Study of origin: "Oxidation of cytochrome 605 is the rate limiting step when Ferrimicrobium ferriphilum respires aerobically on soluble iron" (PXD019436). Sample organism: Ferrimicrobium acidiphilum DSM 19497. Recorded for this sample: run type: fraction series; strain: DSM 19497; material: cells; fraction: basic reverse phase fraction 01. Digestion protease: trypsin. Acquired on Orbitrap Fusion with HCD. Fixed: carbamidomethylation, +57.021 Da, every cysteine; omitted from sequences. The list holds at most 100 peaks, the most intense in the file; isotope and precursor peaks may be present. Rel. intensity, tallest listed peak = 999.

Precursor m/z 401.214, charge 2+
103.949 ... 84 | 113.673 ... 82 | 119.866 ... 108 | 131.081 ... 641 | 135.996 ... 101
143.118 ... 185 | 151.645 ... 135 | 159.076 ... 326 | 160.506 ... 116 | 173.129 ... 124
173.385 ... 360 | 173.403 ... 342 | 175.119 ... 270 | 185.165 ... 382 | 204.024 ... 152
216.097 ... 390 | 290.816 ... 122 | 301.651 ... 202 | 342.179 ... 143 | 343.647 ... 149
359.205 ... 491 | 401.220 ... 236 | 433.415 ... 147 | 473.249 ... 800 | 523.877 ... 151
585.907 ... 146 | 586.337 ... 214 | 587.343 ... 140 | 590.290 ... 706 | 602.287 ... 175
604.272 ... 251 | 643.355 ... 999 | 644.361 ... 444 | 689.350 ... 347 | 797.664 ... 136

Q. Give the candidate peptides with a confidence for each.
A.
1) SAGINPSR	99%

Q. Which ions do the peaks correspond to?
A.
a2	131.081
b2	159.076
y1	175.119
b3	216.097
y3-NH3	342.179
y3	359.205
y4	473.249
y5	586.337
y5 13C	587.343
y6	643.355
y6 13C	644.361

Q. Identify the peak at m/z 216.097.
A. m/z 216.097 is b3: the first 3 residues (SAG), charge 1+.

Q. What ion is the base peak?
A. m/z 643.355 is identified as y6, representing the last 6 residues (GINPSR), charge 1+.

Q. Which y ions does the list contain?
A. y1, y3, y4, y5 and y6.

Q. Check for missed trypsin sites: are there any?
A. Zero missed sites.